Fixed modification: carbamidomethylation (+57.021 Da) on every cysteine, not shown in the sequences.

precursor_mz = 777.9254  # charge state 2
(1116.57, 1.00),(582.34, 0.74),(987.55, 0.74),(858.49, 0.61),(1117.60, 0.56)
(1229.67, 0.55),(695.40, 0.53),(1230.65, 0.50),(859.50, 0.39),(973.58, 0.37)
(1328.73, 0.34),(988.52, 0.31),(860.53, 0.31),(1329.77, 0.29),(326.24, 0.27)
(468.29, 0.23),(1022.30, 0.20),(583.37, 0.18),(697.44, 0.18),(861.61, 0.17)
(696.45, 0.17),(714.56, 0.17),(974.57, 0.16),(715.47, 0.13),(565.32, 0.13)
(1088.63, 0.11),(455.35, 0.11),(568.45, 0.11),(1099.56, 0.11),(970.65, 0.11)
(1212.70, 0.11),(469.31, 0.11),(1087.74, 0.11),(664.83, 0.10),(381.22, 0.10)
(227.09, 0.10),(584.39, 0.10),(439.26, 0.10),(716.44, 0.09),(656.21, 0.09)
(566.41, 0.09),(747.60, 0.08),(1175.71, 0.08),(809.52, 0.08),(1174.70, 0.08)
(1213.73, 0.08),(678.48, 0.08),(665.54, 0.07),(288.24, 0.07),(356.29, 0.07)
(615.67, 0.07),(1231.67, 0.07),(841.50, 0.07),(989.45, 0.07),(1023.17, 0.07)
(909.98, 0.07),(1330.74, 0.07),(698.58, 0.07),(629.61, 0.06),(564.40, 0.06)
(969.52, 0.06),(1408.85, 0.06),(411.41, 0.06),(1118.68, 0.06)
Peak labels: y3 +YAK 381.22; y4 +S 468.29; y5 +N 582.34; y6 +L 695.40; y7 +Y 858.49; y8 +E 987.55; y9 +E 1116.57; y10 +I 1229.67; y11 +V 1328.73; y11^2 664.83; b2 +LL 227.09; b3 +V 326.24; b4 +I 439.26; b5 +E 568.45; b6 +E 697.44; b8 +YL 973.58; b9 +N 1087.74; b10 +S 1174.70; b12 +YA 1408.85; y5-18 564.40; y5-17 565.32; y6-17 678.48; y7-17 841.50; y8-18 969.52; y9-17 1099.56; y10-17 1212.70; a4 411.41; y5 M+1 583.37; y6 M+1 696.45; b6 M+1 698.58; y7 M+1 859.50; b8 M+1 974.57; y8 M+1 988.52; y9 M+1 1117.60; y10-17 M+1 1213.73; y10 M+1 1230.65; y11 M+1 1329.77
Shortlist:
* LLVIEEYLNSYAK (prob. 0.99)
Molecular formula: C73H115N15O22
Share of listed intensity explained: 78%
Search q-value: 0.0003
Protein: Enolase (eno, Q601S2)
Residues: 426-438
Protein's organism: Mesomycoplasma hyopneumoniae
Measured neutral mass: 1553.836 Da
Stretches of unproven order: Y11-A12

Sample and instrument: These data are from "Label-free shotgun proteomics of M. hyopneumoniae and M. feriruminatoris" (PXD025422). Species listed for the study: Mesomycoplasma hyopneumoniae 232 and Mycoplasma feriruminatoris. The sample: strain: 232; material: cells; medium: Hayflick medium without glucose with 0.5% sodium pyruvate; time: 48 h growth. Digested with trypsin. Recorded with CID fragmentation (instrument: LTQ Orbitrap Velos). The fragment scans are low resolution (about ±0.5 m/z).